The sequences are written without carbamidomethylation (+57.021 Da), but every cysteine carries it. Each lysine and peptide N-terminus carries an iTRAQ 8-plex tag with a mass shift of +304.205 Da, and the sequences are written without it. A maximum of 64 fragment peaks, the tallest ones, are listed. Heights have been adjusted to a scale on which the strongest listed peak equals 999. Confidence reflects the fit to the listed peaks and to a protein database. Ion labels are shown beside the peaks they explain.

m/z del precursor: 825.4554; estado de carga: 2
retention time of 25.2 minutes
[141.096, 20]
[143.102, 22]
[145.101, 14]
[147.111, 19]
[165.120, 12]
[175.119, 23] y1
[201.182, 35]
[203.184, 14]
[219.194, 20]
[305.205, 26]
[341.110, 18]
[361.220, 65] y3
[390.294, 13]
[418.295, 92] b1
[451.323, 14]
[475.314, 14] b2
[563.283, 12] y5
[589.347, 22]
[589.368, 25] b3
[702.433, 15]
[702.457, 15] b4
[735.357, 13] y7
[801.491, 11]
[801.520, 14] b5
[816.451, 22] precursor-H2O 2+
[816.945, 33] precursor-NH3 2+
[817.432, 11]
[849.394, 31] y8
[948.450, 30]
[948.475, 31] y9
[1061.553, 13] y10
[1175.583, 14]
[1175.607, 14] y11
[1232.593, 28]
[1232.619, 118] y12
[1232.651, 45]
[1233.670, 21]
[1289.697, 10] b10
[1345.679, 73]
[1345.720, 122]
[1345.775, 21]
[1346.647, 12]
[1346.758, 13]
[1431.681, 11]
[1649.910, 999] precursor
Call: IGNLVNTASDVSR
Estimated confidence: high, 99%
PTMs: only the fixed ones; Monoisotopic mass: 1648.9051 Da; Error: -5.4 ppm; Share of listed intensity explained: 70%; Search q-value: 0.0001; Stretches of unproven order: T7-A8, S9-D10, V11-S12

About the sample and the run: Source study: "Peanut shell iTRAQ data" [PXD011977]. Sample source (organism): Arachis hypogaea. Conditions of this sample: run type: fraction series; material: shell; extract: high-pH reversed-phase peptide fraction; itraq channels: mixed treatment conditions. Cleavage enzyme: trypsin. Acquired on TripleTOF 5600.